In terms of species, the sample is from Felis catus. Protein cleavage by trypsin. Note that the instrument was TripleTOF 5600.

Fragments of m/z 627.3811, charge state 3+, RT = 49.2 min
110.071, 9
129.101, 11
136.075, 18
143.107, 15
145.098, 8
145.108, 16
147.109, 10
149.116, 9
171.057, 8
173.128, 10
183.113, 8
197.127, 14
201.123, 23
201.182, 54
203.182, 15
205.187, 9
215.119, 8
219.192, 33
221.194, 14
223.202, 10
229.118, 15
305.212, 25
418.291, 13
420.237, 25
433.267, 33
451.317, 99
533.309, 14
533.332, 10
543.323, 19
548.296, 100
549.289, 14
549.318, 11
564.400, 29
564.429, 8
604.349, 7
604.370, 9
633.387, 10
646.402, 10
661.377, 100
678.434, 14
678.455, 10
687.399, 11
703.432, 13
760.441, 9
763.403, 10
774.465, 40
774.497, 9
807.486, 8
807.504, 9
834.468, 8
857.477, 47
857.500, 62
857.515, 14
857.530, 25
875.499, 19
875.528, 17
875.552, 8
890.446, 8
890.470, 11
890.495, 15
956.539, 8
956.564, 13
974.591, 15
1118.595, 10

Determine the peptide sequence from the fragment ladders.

The neutral mass of the precursor (m/z 627.3811, 3+) is 1879.121 Da.

The y series is read from the C-terminus and starts from water plus a proton (19.018):
y1 451.317: +432.299 = K(+304.21)
y2 564.400: +113.083 = L/I
y3 678.455: +114.055 = N
y4 807.486: +129.031 = E
From: last y ion; to: whole peptide (MH+); difference: 1072.64 = a gap that this step does not resolve

Start at 1.007 (a proton) and follow the b series from the N-terminus:
b1 433.267: +432.260 = Q with the terminal +304.21
b2 548.296: +115.029 = D
b3 661.377: +113.081 = L/I
b4 774.465: +113.088 = L/I
b5 875.528: +101.063 = T
b6 974.591: +99.063 = V

The complement of y 807.486 lies 99.06 from b 974.591: V

Sequence matched: (+304.21)-QDLLTVVENLK(+304.21) (theoretical mass 1879.124 Da). Caveat: nothing in these steps tells L from I.

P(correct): 99%
Annotated peaks: 548.296 -> b2, 661.377 -> b3, 451.317 -> y1, 857.500 -> b5-H2O, 774.465 -> b4, 433.267 -> b1, 564.400 -> y2, 305.212 -> tag ion, 201.123 -> internal-TV, 875.528 -> b5, 974.591 -> b6, 229.118 -> internal-DL, 956.564 -> b6-H2O, 678.455 -> y3, 173.128 -> internal-TV-CO, 633.387 -> a3, 807.486 -> y4, 183.113 -> internal-TV-H2O